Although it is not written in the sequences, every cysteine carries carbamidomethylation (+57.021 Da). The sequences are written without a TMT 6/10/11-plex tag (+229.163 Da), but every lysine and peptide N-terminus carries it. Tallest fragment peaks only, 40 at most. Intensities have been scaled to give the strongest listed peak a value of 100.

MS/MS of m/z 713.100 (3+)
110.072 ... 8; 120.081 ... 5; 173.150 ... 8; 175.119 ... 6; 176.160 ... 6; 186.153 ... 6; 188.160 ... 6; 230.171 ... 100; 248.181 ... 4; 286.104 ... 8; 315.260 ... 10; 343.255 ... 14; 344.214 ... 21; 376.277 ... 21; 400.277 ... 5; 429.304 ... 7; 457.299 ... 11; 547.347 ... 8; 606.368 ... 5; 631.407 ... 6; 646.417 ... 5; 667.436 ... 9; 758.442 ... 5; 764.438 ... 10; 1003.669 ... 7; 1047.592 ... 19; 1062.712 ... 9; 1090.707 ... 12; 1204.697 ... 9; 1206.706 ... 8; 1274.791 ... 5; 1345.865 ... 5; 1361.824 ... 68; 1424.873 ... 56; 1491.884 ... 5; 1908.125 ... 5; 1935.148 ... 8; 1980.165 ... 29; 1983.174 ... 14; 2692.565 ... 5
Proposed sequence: LGFVSKPSVSATEK - high
Formula: C89[13C]12H168N19[15N]3O27; Monoisotopic mass: 2136.2763 Da; Matched intensity: 42%; Taxon: Homo sapiens
Interpreted peaks: 120.081 -> F immonium, 230.171 -> cleaved tag, 315.260 -> a1, 343.255 -> b1, 376.277 -> y1, 400.277 -> b2, 547.347 -> b3, 606.368 -> y3, 646.417 -> b4, 764.438 -> y5, 1047.592 -> y8, 1062.712 -> a6, 1090.707 -> b6, 1274.791 -> b8, 1491.884 -> y10

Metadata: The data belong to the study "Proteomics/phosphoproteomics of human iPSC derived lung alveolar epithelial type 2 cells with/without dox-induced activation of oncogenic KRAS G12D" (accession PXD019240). The biological material was derived from Homo sapiens. Recorded for this sample: strain: iPSC line with NKX2-1 GFP and SFTPC tdTomato reporters; material: iPSC-derived alveolar epithelial type 2 cells; genotype: doxycycline-inducible KRAS G12D in AAVS1; extract: whole proteome; tmt mix: doxycycline vs vehicle. Digest: trypsin. Instrument: Q Exactive HF-X. Where isotope peaks gave a fragment's charge, it was converted to its singly charged m/z.